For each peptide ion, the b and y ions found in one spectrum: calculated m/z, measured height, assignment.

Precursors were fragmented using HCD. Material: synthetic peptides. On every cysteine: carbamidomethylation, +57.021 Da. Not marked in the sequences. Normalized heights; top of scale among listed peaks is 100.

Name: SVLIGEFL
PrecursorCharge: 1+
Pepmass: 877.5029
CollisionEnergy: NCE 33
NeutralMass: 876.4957
peak_mz: [578.318, 470.297, 465.234, 300.192, 279.170, 187.108, 132.102]
I: [3, 20, 4, 100, 26, 46, 5]
annotation: ["y5", "b5", "y4", "b3", "y2", "b2", "y1"]

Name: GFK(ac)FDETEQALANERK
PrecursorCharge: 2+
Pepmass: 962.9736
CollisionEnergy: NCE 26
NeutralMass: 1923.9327
peak_mz: [1622.733, 1550.745, 1403.676, 1379.648, 1308.611, 1288.649, 1195.527, 1159.607, 1124.490, 1058.559, 996.431, 934.463, 929.516, 889.921, 867.388, 860.929, 801.458, 775.876, 766.341, 730.421, 702.342, 644.828, 637.298, 617.337, 546.299, 522.271, 432.257, 375.203, 303.214, 205.097, 147.113]
I: [2, 62, 56, 5, 10, 45, 10, 47, 5, 28, 5, 11, 39, 5, 5, 73, 35, 28, 10, 35, 5, 7, 9, 53, 30, 11, 11, 100, 19, 6, 1]
annotation: ["b14", "y13", "y12", "b12", "b11", "y11", "b10", "y10", "b9", "y9", "b8", "y15++", "y8", "b15++", "b7", "y14++", "y7", "y13++", "b6", "y6", "y12++", "y11++", "b5", "y5", "y4", "b4", "y3", "b3", "y2", "b2", "y1"]

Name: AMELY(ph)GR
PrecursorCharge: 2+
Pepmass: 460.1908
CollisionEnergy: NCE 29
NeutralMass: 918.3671
peak_mz: [848.337, 717.297, 588.254, 475.170, 424.672, 332.127, 294.631, 232.140, 203.085, 175.119]
I: [10, 86, 100, 68, 9, 12, 5, 14, 45, 12]
annotation: ["y6", "y5", "y4", "y3", "y6++", "b3", "y4++", "y2", "b2", "y1"]

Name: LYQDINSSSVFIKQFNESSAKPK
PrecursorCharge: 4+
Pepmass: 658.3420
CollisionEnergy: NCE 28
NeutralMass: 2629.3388
peak_mz: [1263.669, 1135.574, 1113.574, 1056.060, 1007.516, 999.518, 942.497, 898.981, 860.447, 855.465, 839.759, 834.399, 811.949, 796.401, 785.404, 762.414, 747.367, 746.404, 742.718, 688.880, 666.681, 633.324, 632.338, 617.362, 568.291, 541.635, 530.330, 520.240, 508.612, 443.298, 405.213, 372.261, 309.184, 277.155, 244.166, 147.113]
I: [3, 13, 8, 11, 11, 34, 18, 32, 11, 42, 5, 8, 29, 8, 21, 100, 5, 13, 3, 29, 5, 18, 29, 29, 5, 3, 18, 18, 8, 5, 11, 5, 5, 39, 32, 11]
annotation: ["y11", "y10", "y20++", "y19++", "y9", "y18++", "y17++", "y16++", "y8", "y15++", "y22+++", "b7", "y14++", "b21+++", "y21+++", "y13++", "b6", "y7", "y20+++", "y12++", "y18+++", "b5", "y11++", "y6", "y10++", "y14+++", "y5", "b4", "y13+++", "y4", "b3", "y3", "y6++", "b2", "y2", "y1"]

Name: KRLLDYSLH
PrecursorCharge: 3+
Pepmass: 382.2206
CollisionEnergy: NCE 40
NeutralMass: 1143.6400
peak_mz: [634.283, 626.398, 519.256, 511.371, 398.287, 356.193, 285.203, 269.161, 199.647, 156.077]
I: [2, 5, 3, 3, 2, 10, 5, 9, 1, 100]
annotation: ["y5", "b5", "y4", "b4", "b3", "y3", "b2", "y2", "b3++", "y1"]